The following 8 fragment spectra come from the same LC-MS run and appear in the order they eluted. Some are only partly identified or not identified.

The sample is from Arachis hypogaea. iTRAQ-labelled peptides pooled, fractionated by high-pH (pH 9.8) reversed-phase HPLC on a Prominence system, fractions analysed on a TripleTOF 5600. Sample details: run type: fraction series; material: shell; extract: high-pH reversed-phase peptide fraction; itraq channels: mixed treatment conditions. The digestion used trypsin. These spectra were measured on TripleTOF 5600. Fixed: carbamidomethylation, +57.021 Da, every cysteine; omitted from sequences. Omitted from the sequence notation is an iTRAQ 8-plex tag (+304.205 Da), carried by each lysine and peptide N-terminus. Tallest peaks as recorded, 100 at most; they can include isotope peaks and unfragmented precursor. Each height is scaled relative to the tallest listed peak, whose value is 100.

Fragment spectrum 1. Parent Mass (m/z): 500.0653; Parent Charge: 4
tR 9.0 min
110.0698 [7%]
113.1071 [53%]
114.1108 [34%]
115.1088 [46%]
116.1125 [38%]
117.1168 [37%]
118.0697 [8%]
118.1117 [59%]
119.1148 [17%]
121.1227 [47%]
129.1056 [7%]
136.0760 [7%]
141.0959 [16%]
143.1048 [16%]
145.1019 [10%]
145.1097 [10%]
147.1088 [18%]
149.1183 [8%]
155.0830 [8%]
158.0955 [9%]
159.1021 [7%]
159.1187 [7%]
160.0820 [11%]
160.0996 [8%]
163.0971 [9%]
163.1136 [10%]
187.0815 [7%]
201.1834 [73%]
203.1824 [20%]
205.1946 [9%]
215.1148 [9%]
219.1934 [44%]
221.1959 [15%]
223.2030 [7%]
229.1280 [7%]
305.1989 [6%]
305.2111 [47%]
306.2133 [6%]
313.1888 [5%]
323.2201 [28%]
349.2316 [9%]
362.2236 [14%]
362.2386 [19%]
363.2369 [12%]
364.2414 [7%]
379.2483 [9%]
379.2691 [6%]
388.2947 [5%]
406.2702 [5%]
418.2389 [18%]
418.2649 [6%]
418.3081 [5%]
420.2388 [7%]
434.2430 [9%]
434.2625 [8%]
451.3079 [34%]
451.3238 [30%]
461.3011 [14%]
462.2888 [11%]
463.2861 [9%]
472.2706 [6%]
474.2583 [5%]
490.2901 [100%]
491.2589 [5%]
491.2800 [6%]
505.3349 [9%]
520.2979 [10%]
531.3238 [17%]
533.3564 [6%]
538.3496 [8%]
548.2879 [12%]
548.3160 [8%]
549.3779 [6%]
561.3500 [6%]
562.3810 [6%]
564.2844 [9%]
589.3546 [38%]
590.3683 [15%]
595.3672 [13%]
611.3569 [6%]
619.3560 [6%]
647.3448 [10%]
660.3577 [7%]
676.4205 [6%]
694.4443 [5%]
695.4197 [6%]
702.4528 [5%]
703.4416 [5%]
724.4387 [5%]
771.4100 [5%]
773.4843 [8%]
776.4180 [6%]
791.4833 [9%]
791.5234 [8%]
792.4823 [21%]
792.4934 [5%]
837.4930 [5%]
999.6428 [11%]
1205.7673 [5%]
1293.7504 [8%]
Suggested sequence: GQVIAKPGSVK isolated at M+1
Conf.: 99%
Could also be: none found
PTMs: only the fixed ones
Share of listed intensity explained: 45%
Bonds covered: 8 of 10
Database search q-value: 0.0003
Order not shown by the fragments: G8-V10
What each peak is:
  113.1071 reporter
  114.1108 reporter
  115.1088 reporter
  116.1125 reporter
  117.1168 reporter
  118.1117 reporter
  119.1148 reporter
  121.1227 reporter
  305.2111 tag ion
  306.2133 tag ion 13C
  362.2386 b1
  451.3238 y1
  462.2888 a2
  490.2901 b2
  533.3564 y2-NH3
  589.3546 b3
  676.4205 y4-H2O
  694.4443 y4
  702.4528 b4
  773.4843 b5
  791.4833 y5
  792.4823 y5 13C
  792.4934 y5 13C
  1205.7673 b6

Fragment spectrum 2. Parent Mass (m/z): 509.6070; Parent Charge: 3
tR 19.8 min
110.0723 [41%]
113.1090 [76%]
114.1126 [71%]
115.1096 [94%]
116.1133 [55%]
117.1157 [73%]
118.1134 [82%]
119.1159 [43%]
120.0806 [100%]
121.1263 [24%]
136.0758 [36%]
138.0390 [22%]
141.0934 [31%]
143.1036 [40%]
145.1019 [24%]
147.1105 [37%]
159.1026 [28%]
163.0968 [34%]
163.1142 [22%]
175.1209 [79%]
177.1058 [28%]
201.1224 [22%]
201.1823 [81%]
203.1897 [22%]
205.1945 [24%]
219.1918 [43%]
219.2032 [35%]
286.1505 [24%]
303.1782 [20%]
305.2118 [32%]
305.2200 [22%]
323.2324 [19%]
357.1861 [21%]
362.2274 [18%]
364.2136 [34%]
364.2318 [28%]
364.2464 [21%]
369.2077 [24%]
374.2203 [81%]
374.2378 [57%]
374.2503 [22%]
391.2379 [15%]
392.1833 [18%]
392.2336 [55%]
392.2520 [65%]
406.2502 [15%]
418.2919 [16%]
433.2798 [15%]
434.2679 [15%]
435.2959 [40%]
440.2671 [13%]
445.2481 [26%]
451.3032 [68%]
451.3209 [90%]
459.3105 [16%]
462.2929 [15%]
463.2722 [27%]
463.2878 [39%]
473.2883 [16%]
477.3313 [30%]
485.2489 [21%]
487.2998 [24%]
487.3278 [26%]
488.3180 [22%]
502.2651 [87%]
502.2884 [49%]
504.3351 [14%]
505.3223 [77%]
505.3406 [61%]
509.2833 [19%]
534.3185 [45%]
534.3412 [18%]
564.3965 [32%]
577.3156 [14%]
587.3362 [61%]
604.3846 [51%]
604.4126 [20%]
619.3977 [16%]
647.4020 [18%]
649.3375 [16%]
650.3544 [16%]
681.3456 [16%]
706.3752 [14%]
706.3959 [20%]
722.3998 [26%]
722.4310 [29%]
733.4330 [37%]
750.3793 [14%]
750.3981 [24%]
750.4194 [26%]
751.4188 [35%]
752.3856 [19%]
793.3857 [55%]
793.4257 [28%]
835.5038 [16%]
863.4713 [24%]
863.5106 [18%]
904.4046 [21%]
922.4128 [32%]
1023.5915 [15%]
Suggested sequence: SLVESGFGAAQR isolated at M+1
Conf.: 99%
Could also be: none found
PTMs: only the fixed ones
Share of listed intensity explained: 37%
Bonds covered: 11 of 11
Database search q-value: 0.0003
Order not shown by the fragments: none
What each peak is:
  113.1090 reporter
  114.1126 reporter
  115.1096 reporter
  116.1133 reporter
  117.1157 reporter
  118.1134 reporter
  119.1159 reporter
  175.1209 y1
  286.1505 y2-NH3
  303.1782 y2
  305.2118 tag ion
  357.1861 y3-NH3
  364.2464 a1
  374.2203 y3
  392.2520 b1
  445.2481 y4
  477.3313 a2
  485.2489 y5-NH3
  487.3278 b2-H2O
  502.2651 y5
  505.3223 b2
  604.3846 b3
  649.3375 y6
  706.3752 y7
  733.4330 b4
  793.3857 y8
  904.4046 y9-H2O

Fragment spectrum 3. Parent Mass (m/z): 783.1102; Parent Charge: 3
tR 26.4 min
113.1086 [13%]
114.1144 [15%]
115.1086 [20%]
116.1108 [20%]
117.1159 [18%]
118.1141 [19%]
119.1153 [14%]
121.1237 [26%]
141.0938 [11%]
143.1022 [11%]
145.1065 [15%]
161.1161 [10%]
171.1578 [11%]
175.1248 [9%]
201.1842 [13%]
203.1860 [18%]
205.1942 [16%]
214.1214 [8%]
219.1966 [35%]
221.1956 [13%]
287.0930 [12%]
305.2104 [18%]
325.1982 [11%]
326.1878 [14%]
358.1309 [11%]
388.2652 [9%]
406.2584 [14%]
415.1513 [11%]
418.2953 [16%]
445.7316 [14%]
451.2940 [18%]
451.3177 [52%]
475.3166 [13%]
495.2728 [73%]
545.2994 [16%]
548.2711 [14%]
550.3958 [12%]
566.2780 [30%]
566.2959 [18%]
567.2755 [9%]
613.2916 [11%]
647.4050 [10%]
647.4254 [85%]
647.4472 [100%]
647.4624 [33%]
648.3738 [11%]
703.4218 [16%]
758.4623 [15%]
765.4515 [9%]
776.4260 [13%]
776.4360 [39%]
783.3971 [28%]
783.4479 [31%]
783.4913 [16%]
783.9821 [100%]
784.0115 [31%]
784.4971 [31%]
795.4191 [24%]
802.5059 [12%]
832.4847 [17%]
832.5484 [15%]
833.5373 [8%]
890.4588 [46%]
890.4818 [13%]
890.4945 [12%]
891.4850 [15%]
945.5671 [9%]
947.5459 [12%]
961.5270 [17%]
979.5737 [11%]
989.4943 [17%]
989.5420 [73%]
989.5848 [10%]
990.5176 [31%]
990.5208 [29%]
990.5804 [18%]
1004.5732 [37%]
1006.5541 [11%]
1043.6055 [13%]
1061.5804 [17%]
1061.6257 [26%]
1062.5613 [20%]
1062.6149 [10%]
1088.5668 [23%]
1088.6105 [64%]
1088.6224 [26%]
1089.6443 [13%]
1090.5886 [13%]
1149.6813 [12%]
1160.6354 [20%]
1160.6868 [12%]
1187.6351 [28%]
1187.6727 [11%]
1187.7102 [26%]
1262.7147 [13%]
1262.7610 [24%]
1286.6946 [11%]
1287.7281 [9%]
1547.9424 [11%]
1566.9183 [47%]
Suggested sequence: TCPLNVVVVGGN(deam)GQPVK
Conf.: 95%
Could also be: none found
PTMs: deamidation on N12
Share of listed intensity explained: 28%
Bonds covered: 13 of 16
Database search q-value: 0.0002
Taxon: Arachis hypogaea
Order not shown by the fragments: P3-L4, N12-Q14
What each peak is:
  113.1086 reporter
  114.1144 reporter
  115.1086 reporter
  116.1108 reporter
  117.1159 reporter
  118.1141 reporter
  119.1153 reporter
  214.1214 int. VGG
  406.2584 b1
  451.3177 y1
  548.2711 b2-H2O
  550.3958 y2
  566.2959 b2
  647.4472 y3
  758.4623 y4-NH3
  776.4260 b4
  890.4818 b5
  947.5459 y6
  989.5420 b6
  1004.5732 y7
  1061.5804 y8
  1088.6105 b7
  1160.6354 y9
  1187.6727 b8

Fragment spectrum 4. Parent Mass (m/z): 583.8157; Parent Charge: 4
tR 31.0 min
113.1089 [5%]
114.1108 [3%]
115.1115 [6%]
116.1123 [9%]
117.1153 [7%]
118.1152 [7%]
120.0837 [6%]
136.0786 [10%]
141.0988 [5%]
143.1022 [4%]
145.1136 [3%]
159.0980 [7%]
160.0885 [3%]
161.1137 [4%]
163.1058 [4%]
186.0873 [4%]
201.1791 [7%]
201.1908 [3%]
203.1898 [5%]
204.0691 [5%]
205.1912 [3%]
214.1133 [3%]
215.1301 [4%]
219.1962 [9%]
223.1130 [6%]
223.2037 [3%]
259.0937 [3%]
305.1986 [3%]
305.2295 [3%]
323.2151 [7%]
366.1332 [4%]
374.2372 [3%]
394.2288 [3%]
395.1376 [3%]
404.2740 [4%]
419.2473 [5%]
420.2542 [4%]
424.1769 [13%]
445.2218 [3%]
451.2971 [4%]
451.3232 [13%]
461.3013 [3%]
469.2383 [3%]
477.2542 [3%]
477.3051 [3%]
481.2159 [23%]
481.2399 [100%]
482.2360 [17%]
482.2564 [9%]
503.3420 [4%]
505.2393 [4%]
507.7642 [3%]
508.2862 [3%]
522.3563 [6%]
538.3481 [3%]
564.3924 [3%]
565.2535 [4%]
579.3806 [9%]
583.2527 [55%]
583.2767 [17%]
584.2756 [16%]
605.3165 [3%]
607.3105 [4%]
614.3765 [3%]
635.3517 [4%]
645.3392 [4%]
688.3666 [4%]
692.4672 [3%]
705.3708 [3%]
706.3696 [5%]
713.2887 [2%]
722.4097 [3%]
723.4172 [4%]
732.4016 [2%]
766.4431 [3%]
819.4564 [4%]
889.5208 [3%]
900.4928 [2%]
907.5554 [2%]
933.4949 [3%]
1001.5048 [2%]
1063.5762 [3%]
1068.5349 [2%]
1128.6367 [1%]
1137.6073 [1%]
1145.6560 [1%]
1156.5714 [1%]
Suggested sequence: N(deam)GQTLNVLVSYDANSK
Conf.: 85%
Could also be: NGQ(deam)TLNVLVSYDANSK 5%
Too few site-determining ions to place the modification firmly.
PTMs: deamidation on N1
Share of listed intensity explained: 17%
Bonds covered: 10 of 15
Order not shown by the fragments: N1-G2, V7-L8, V9-S10, Y11-D12, A13-N14
What each peak is (top candidate):
  113.1089 reporter
  114.1108 reporter
  115.1115 reporter
  116.1123 reporter
  117.1153 reporter
  118.1152 reporter
  136.0786 immonium Y
  451.3232 y1
  477.2542 b2
  538.3481 y2
  605.3165 b3
  688.3666 b4-H2O
  706.3696 b4
  723.4172 y4
  819.4564 b5
  933.4949 b6
  1001.5048 y6
  1128.6367 b8-NH3
  1145.6560 b8

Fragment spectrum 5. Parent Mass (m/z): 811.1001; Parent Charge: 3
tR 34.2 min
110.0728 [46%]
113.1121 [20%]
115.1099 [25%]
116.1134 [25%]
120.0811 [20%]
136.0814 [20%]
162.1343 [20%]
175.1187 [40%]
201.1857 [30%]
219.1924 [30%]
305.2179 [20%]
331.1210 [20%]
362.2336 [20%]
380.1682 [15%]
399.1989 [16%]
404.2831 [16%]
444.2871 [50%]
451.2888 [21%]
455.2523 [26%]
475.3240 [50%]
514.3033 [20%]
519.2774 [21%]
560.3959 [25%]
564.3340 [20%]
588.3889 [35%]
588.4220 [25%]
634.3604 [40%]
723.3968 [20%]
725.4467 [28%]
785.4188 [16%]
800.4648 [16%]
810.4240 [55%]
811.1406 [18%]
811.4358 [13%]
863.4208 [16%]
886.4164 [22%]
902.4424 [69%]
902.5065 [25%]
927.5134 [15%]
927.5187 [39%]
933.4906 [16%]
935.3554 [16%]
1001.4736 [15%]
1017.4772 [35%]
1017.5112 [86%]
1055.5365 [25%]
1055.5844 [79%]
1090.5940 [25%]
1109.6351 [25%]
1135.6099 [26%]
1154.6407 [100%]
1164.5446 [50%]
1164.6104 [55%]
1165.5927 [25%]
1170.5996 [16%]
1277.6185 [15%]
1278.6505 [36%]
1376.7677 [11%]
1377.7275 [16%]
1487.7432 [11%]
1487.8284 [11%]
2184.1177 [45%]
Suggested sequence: GLLHSDQVLFN(deam)GGTQDGLVR
Conf.: 75%
Could also be: GLLHSDQVLFNGGTQ(deam)DGLVR 15%
Taxon: Arachis hypogaea
What each peak is (top candidate):
  110.0728 immonium H
  113.1121 reporter
  115.1099 reporter
  116.1134 reporter
  175.1187 y1
  362.2336 b1
  444.2871 y4
  455.2523 b6-H2O++
  475.3240 b2
  519.2774 b7-H2O++
  560.3959 a3
  634.3604 b9++
  725.4467 b4
  785.4188 b12-NH3++
  927.5187 b6
  1017.5112 y10
  1055.5844 b7
  1154.6407 b8
  1164.5446 y11
  1487.7432 y14-NH3

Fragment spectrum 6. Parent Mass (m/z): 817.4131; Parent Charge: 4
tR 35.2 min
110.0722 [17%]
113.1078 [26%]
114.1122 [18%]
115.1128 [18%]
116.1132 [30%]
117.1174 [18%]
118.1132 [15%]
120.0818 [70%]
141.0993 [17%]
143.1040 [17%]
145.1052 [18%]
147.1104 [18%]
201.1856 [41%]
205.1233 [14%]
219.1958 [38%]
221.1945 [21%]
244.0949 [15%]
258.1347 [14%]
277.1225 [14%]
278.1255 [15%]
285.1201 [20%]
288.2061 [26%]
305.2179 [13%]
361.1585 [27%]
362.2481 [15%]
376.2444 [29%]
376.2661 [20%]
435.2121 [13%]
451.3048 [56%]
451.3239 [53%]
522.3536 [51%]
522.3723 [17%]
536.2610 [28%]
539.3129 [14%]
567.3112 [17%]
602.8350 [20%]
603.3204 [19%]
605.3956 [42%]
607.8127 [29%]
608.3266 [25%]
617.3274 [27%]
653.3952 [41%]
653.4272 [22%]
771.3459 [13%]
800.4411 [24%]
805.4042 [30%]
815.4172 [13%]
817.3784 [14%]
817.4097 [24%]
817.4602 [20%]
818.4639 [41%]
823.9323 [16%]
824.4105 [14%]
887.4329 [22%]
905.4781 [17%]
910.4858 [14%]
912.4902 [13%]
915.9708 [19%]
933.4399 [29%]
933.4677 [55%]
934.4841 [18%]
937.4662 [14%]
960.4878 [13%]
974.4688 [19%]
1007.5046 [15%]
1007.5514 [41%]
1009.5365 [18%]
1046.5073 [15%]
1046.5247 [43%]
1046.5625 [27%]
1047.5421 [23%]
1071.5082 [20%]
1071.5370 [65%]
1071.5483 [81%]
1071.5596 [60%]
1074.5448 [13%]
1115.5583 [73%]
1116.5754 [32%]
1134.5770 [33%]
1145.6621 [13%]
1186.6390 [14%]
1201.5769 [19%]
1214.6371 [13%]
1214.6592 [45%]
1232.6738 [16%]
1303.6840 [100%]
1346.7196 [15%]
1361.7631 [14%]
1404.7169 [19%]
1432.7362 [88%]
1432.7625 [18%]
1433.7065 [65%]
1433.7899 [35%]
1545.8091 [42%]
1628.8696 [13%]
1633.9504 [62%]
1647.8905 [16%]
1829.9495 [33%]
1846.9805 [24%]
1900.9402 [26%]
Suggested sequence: AYHEQLSVAEITNSAFEPSSM(ox)MAK isolated at M+1
Conf.: 60%
Could also be: AYHEQLSVAEITN(deam)SAFEPSSM(ox)MAK 35%
The extra dalton could be deamidation or an isotope peak.
Taxon: Arachis hypogaea
What each peak is (top candidate):
  110.0722 immonium H
  113.1078 reporter
  114.1122 reporter
  115.1128 reporter
  116.1132 reporter
  117.1174 reporter
  118.1132 reporter
  376.2444 b1
  451.3239 y1
  522.3536 y2
  539.3129 b2
  608.3266 b8-NH3++
  653.3952 y3
  800.4411 y4
  805.4042 b4
  815.4172 b12-NH3++
  823.9323 b12++
  905.4781 a5
  915.9708 b14-NH3++
  933.4677 b5
  1007.5514 y7-CH4SO
  1046.5625 b6
  1071.5483 y7
  1115.5583 b7-H2O
  1116.5754 b7-NH3
  1214.6371 b8-H2O
  1232.6738 b8
  1303.6840 b9
  1432.7362 b10
  1545.8091 b11
  1628.8696 b12-H2O
  1829.9495 b14-H2O
  1900.9402 b15-H2O

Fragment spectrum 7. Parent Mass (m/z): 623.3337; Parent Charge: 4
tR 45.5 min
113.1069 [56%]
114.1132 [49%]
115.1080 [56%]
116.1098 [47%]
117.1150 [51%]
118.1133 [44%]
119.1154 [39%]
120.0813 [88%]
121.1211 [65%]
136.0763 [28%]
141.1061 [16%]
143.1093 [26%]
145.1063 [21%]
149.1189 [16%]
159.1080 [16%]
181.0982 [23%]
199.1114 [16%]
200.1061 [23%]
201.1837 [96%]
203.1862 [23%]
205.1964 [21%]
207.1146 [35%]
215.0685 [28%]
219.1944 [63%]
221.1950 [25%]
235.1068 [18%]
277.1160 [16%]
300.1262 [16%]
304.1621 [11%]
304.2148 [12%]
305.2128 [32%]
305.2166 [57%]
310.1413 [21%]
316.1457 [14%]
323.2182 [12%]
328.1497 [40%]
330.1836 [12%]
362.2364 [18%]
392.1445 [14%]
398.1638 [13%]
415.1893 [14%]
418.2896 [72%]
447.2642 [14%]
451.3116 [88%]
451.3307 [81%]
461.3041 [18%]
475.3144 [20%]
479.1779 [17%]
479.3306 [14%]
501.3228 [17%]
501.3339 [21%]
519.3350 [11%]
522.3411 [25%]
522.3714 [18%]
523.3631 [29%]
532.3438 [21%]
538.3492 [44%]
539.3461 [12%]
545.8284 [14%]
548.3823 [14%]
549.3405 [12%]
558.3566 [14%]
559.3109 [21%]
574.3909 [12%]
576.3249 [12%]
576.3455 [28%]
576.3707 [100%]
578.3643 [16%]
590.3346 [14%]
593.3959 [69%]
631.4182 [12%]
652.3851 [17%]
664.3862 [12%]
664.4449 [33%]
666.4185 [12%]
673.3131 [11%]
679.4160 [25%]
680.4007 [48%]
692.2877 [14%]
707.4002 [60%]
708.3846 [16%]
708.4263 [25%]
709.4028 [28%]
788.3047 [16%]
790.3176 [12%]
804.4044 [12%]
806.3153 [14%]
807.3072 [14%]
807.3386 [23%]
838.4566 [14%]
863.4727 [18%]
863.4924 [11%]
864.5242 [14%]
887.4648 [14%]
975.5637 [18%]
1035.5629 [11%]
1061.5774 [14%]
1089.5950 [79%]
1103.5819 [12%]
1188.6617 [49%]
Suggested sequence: LTGMPTESFEDIAQAAAK isolated at M+2
Conf.: 65%
Could also be: none found
What each peak is:
  113.1069 reporter
  114.1132 reporter
  115.1080 reporter
  116.1098 reporter
  117.1150 reporter
  118.1133 reporter
  119.1154 reporter
  121.1211 reporter
  305.2128 tag ion
  418.2896 b1
  451.3116 y1
  501.3339 b2-H2O
  519.3350 b2
  522.3411 y2
  558.3566 b3-H2O
  576.3707 b3
  593.3959 y3
  707.4002 b4
  1103.5819 b8-H2O

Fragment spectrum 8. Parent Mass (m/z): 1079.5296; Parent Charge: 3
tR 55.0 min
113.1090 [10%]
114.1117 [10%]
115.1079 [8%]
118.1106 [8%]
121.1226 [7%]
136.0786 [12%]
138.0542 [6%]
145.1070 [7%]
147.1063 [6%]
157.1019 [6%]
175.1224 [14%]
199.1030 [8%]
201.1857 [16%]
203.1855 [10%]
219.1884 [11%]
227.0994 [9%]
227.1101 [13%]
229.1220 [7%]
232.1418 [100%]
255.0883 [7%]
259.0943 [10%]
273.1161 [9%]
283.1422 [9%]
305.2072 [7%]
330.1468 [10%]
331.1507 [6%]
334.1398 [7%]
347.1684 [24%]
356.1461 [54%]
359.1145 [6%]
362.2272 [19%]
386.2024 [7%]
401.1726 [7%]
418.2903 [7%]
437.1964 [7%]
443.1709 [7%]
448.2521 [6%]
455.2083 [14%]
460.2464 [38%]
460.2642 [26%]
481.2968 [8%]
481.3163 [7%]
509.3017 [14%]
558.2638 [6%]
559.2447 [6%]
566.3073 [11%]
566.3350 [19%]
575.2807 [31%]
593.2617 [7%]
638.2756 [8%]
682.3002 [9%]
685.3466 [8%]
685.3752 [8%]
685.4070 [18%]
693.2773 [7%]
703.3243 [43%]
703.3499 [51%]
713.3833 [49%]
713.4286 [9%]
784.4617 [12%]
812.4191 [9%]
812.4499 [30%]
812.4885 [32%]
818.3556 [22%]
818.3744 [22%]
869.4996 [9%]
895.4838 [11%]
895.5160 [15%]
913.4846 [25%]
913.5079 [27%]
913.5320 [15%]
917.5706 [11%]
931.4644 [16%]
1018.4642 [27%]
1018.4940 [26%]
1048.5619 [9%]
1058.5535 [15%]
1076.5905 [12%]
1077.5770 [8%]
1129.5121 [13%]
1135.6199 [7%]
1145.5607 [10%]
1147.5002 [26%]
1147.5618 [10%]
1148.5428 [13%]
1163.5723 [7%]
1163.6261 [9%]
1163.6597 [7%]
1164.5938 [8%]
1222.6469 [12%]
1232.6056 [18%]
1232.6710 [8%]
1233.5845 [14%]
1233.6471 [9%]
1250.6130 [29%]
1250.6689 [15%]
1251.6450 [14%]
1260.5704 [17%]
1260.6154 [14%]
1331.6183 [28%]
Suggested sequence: GFGFVTYSSPEEVNSAIESLDGADLN(deam)GR
Conf.: 55%
Could also be: none found
What each peak is:
  113.1090 reporter
  114.1117 reporter
  115.1079 reporter
  118.1106 reporter
  121.1226 reporter
  136.0786 immonium Y
  175.1224 y1
  232.1418 y2
  259.0943 int. EE
  330.1468 y3-NH3
  347.1684 y3
  356.1461 int. PEE
  362.2272 b1
  386.2024 int. NSAI
  401.1726 y8-NH3++
  460.2464 y4
  481.3163 a2
  509.3017 b2
  566.3350 b3
  575.2807 y5
  703.3243 y7
  713.3833 b4
  784.4617 a5
  812.4499 b5
  818.3556 y8
  895.4838 b6-H2O
  913.5079 b6
  931.4644 y9
  1018.4940 y10
  1058.5535 b7-H2O
  1076.5905 b7
  1129.5121 y11-H2O
  1147.5002 y11
  1163.6261 b8
  1222.6469 a9
  1232.6056 b9-H2O
  1250.6130 b9
  1260.6154 y12
  1331.6183 y13